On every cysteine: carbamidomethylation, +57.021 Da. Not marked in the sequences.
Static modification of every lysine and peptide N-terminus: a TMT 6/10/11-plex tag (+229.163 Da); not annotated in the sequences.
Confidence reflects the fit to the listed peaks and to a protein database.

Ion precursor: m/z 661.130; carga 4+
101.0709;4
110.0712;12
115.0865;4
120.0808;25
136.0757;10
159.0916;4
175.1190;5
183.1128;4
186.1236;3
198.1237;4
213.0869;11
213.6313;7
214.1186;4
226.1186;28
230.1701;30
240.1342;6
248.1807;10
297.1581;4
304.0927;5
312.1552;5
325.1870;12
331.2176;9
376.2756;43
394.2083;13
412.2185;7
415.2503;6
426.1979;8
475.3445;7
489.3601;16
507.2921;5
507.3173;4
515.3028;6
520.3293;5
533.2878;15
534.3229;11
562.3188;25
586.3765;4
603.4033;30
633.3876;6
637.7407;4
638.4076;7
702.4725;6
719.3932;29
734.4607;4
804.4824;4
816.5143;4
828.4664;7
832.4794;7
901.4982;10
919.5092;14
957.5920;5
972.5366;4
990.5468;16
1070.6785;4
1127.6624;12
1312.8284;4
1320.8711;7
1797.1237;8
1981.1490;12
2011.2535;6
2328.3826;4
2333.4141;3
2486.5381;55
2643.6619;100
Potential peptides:
  TPSFGISAPQVSIPDVNVNLK (0.99)
Modified residues: only the fixed ones; Chemical formula: C114[13C]8H199N27[15N]2O35; Monoisotopic mass: 2640.4892 Da; Share of listed intensity explained: 42%; Bonds covered: 12 of 20; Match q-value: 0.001; Taxon: Homo sapiens; Precursor neutral mass: 2640.491 Da; Residues whose order the peaks leave open: P2-S3, F4-G5, P9-I13, P14-V16
Ions assigned:
101.0709;4 Q immonium
110.0712;12 ?
115.0865;4 ?
120.0808;25 F immonium
136.0757;10 ?
159.0916;4 ?
175.1190;5 ?
183.1128;4 ?
186.1236;3 ?
198.1237;4 ?
213.0869;11 ?
213.6313;7 ?
214.1186;4 ?
226.1186;28 ?
230.1701;30 tag ion
240.1342;6 ?
248.1807;10 ?
297.1581;4 internal-APQ
304.0927;5 ?
312.1552;5 internal-PDV
325.1870;12 internal-PQV
331.2176;9 b(1)
376.2756;43 y(1)
394.2083;13 ?
412.2185;7 internal-PQVS
415.2503;6 ?
426.1979;8 internal-PDVN
475.3445;7 ?
489.3601;16 y(2)
507.2921;5 y(7)-NH3++
507.3173;4 ?
515.3028;6 b(3)
520.3293;5 ?
533.2878;15 ?
534.3229;11 ?
562.3188;25 ?
586.3765;4 y(3)-NH3
603.4033;30 y(3)
633.3876;6 ?
637.7407;4 ?
638.4076;7 ?
702.4725;6 y(4)
719.3932;29 b(5)
734.4607;4 ?
804.4824;4 a(6)
816.5143;4 y(5)
828.4664;7 ?
832.4794;7 b(6)
901.4982;10 b(7)-H2O
919.5092;14 b(7)
957.5920;5 ?
972.5366;4 b(8)-H2O
990.5468;16 b(8)
1070.6785;4 ?
1127.6624;12 y(8)
1312.8284;4 ?
1320.8711;7 ?
1797.1237;8 ?
1981.1490;12 ?
2011.2535;6 ?
2328.3826;4 ?
2333.4141;3 ?
2486.5381;55 ?
2643.6619;100 ?

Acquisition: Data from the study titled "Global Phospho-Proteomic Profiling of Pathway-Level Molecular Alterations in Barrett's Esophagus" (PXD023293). The sample material stems from Homo sapiens. Experimental condition: material: esophageal biopsy; multiplexed: Barrett's esophagus, paired adjacent normal and non-Barrett's control biopsies. The proteins underwent trypsin digestion. Spectra were acquired on Q Exactive HF-X. Processing: isotope clusters collapsed and converted to charge 1; other peaks left as measured.